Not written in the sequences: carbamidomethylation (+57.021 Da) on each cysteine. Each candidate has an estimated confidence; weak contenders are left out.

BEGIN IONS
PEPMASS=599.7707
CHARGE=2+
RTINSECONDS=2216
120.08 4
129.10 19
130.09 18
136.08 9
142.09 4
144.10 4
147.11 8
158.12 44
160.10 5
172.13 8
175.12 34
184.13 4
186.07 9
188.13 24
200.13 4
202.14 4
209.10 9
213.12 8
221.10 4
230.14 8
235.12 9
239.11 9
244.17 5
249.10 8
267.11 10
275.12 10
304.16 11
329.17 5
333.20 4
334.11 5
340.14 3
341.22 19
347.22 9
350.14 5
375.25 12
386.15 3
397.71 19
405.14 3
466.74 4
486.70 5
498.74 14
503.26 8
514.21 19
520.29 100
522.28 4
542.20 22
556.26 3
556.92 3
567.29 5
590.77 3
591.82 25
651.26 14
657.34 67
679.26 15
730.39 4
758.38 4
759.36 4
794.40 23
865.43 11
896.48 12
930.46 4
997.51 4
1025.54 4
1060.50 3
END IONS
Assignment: SDMAHHPTFR
Match confidence: 99%
Chemical formula: C51H75N17O15S; Theoretical neutral mass: 1197.5349 Da; Mass error: -6.7 ppm; Taxon: Homo sapiens; Residues the ladder does not order: P7-F9
Marked peaks:
y_1 175.12
y_4 520.29
y_5 657.34
y_5^2+ 329.17
y_6 794.40
y_6^2+ 397.71
y_7 865.43
y_8^2+ 498.74
y_9^2+ 556.26
b_3 334.11
b_4 405.14
b_5 542.20
b_6 679.26
y_4-NH3 503.26
a_5 514.21
a_6 651.26
prec-H2O^2+ 590.77
AH internal 209.10
HP internal 235.12
HH internal 275.12
MAH internal 340.14
imm(F) 120.08

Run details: Sample source (organism): Homo sapiens. Conditions of this sample: run type: fraction series; strain: HEK293; material: cells; dose: 250 µg peptide; fraction: 06. Protease used: trypsin. Note that fragmentation was by HCD.